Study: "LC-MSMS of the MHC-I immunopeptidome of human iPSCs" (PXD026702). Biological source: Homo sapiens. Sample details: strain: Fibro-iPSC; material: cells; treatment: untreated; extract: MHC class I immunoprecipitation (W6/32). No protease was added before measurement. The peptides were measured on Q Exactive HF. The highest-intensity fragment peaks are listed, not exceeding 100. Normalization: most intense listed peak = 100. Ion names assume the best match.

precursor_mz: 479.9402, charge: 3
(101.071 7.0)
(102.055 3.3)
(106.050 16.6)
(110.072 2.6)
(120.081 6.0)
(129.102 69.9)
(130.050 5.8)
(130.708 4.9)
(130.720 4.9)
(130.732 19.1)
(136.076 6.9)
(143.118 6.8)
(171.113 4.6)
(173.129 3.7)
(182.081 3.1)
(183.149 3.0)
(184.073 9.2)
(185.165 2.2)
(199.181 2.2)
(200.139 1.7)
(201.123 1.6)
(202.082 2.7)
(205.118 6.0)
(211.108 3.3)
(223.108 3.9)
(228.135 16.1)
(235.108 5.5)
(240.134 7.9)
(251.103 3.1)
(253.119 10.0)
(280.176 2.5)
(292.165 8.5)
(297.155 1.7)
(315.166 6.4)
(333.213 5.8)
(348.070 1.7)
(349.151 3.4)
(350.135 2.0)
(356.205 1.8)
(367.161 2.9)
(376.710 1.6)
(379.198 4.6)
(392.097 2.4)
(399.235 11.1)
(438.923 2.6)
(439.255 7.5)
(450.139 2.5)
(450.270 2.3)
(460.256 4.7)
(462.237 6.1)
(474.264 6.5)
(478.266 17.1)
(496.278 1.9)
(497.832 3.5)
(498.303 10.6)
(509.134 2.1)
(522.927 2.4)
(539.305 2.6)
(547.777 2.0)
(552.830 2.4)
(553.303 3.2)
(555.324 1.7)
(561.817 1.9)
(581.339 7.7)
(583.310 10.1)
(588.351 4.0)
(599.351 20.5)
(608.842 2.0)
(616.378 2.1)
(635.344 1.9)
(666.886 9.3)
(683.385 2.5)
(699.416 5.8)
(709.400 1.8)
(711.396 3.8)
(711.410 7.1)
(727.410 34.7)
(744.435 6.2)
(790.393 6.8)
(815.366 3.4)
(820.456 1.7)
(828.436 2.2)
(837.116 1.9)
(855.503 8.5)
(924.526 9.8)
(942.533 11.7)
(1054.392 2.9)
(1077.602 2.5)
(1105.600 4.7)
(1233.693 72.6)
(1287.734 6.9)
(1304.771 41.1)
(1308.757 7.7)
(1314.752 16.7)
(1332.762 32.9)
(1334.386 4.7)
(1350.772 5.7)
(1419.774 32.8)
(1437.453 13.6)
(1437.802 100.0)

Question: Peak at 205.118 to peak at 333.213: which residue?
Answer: Peak-to-peak difference 128.095; matches lysine (K), residue mass 128.095.

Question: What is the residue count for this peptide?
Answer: Its length is 12 residues.

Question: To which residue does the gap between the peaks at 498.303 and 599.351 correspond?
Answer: gap=101.048; residue=threonine (T); residue mass=101.048

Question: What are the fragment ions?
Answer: y1 = 106.05, y2 = 205.12, y3 = 333.21, y4 = 496.28, y5 = 583.31, y6 = 711.41, y6^2 = 356.21, y11 = 1308.76, b1 = 130.05, b3 = 399.24, b4 = 498.30, b5 = 599.35, b6 = 727.41, b7 = 855.50, b8 = 942.53, b9 = 1105.60, b9^2 = 553.30, b10 = 1233.69, b11 = 1332.76, b11^2 = 666.89, y4-H2O = 478.27, b5-H2O = 581.34, b6-H2O = 709.40, b8-H2O = 924.53, b10-NH3^2 = 608.84, b11-H2O = 1314.75, a1 = 102.06, a6 = 699.42, a9 = 1077.60, a11 = 1304.77, prec-NH3^3 = 474.26, prec = 1437.80, int VT-CO = 173.13, int VT = 201.12, int SY-CO = 223.11, int SY = 251.10, int YK = 292.17, int KSY = 379.20, imm. Q = 101.07, imm. Y = 136.08

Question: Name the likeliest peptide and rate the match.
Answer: (+42.01)-SIRVTQKSYKVS
Match confidence: very high

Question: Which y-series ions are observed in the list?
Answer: y1, y2, y3, y4, y5, y6 and y11.

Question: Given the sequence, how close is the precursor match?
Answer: Calculated m/z: 479.9402; error: 0.0 ppm.

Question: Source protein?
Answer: Keratin, type II cytoskeletal 8 (KRT8, P05787), residues 2 to 13.

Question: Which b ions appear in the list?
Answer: b1, b3, b4, b5, b6, b7, b8, b9, b10 and b11.